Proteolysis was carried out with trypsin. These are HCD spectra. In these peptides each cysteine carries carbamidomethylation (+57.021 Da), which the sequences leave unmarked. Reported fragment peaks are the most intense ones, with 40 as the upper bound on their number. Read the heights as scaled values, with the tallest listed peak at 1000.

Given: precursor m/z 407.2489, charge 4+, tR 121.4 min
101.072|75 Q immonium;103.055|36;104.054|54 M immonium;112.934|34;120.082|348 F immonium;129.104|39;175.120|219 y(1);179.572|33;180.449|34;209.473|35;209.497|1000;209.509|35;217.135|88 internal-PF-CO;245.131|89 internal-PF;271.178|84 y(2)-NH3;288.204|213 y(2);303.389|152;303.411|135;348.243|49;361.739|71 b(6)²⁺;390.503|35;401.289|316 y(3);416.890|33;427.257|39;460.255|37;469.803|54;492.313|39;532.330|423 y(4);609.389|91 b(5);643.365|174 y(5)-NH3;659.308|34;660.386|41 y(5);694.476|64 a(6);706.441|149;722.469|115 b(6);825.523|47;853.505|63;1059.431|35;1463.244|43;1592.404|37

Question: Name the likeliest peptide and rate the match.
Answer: KRIPNIPFQMLLR - very high

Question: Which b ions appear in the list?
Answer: b5 and b6.